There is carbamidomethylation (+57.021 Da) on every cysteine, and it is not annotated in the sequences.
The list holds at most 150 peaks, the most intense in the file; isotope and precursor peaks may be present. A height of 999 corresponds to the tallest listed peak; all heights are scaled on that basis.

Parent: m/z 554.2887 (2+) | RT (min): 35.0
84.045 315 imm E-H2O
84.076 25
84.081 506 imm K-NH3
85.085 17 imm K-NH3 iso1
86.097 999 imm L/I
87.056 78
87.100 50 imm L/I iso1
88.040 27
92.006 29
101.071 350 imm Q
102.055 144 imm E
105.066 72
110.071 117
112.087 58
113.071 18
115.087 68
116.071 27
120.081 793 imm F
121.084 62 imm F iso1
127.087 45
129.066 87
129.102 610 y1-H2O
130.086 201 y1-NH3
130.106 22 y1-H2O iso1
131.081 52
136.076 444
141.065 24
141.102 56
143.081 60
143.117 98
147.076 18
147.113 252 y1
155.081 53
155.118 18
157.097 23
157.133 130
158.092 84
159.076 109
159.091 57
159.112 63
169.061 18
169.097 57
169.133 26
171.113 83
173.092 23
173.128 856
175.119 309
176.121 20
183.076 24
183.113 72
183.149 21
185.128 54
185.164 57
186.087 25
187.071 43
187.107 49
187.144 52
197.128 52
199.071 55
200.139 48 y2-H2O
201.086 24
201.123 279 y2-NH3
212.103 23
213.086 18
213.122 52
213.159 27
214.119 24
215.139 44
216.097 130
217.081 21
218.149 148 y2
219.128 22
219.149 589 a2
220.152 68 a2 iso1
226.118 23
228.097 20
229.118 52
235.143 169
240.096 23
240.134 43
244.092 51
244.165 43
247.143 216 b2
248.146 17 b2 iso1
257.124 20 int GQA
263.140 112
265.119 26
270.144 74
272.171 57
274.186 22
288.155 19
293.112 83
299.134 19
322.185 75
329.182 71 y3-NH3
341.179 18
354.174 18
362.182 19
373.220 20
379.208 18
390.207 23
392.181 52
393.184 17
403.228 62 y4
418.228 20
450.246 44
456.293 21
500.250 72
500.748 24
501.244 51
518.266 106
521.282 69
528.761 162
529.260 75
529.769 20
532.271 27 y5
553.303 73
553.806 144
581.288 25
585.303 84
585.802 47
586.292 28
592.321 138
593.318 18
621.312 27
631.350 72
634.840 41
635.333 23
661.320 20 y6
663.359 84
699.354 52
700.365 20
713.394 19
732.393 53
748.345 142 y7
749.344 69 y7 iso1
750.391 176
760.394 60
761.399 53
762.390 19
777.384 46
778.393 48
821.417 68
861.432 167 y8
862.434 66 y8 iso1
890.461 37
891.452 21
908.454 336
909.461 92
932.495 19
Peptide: FVLSEEGQAK
Probability correct: 0.99
Mods: none
Chemical formula: C49H78N12O17
Share of listed intensity explained: 44%
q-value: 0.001
Protein match: PBP domain-containing protein (PANT1444_LOCUS19991, A0A7S0I362)
Residues the ladder does not order: F1-V2, G7-Q8

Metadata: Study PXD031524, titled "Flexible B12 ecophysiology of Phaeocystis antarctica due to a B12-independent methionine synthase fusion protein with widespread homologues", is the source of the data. The analysed material came from Phaeocystis antarctica. Digestion protease: trypsin. Recorded on Q Exactive.